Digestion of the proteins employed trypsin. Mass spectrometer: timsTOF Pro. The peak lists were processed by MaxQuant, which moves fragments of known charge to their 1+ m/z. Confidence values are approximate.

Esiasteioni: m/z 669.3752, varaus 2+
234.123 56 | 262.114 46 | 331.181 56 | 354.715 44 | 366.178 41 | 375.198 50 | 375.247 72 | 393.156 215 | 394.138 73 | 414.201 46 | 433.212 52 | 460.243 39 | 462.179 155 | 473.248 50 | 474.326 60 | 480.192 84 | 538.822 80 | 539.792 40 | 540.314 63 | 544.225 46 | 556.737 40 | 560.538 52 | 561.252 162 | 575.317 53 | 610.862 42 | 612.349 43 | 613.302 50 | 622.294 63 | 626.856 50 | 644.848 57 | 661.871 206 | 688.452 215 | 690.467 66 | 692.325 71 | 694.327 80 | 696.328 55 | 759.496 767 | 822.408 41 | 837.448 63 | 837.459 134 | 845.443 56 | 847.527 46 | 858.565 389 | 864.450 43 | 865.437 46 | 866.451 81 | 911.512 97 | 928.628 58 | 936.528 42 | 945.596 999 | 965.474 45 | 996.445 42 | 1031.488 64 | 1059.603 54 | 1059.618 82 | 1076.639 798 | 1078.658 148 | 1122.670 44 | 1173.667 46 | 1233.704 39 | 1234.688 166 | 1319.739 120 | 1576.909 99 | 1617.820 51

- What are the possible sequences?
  {"NFMSVAK[+86.0368]TILK": 0.90}

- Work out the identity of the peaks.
  y4: 474.326
y5: 688.452
y6: 759.496
y7: 858.565
y8: 945.596
y9: 1076.639
y9²⁺: 538.822
y10²⁺: 612.349
b2: 262.114
b3: 393.156
b4: 480.192
b8: 965.474
b9²⁺: 539.792
y9-NH3: 1059.618
b4-H2O: 462.179
b5-H2O: 561.252
a2: 234.123

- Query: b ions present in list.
  b2, b3, b4, b8 and b9.

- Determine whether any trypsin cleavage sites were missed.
  No missed cleavages.